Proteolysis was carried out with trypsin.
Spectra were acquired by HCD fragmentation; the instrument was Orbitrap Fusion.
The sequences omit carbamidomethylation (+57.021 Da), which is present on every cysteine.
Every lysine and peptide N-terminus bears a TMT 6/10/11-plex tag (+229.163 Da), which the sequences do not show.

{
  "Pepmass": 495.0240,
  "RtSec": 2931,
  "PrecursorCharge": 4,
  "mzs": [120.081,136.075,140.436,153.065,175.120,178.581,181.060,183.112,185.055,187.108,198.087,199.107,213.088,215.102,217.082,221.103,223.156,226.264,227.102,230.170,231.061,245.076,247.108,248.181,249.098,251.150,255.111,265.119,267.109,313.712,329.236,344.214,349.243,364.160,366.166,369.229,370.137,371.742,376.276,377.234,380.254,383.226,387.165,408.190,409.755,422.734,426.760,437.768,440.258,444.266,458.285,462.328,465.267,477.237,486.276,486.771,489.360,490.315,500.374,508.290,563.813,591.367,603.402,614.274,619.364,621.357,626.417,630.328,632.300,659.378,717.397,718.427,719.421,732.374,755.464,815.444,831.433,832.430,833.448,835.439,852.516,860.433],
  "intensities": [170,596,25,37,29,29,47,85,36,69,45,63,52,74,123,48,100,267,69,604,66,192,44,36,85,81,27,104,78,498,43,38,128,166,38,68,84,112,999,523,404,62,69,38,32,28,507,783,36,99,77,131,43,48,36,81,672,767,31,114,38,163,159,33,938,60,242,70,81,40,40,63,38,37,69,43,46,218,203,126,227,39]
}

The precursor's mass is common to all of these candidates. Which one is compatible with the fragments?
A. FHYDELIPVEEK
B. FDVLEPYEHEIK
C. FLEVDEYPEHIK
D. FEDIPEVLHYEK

Selected: C, FLEVDEYPEHIK.

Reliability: 0.99
Peaks accounted for: 120.081 [imm(F)] | 136.075 [imm(Y)] | 187.108 [VD-CO internal] | 199.107 [PE-CO internal] | 215.102 [VD internal] | 217.082 [DE-CO internal] | 223.156 [HI-CO internal] | 227.102 [PE internal] | 230.170 [tag ion] | 245.076 [DE internal] | 249.098 [EH-H2O internal] | 251.150 [HI internal] | 267.109 [EH internal] | 313.712 [y3++] | 349.243 [a1] | 364.160 [PEH internal] | 369.229 [y4-H2O++] | 376.276 [y1] | 377.234 [b1] | 426.760 [y5++] | 462.328 [a2] | 489.360 [y2] | 490.315 [b2] | 508.290 [y6++] | 563.813 [y7-H2O++] | 591.367 [a3] | 619.364 [b3] | 626.417 [y3] | 630.328 [y8++] | 718.427 [b4] | 755.464 [y4] | 815.444 [b5-H2O] | 833.448 [b5] | 852.516 [y5]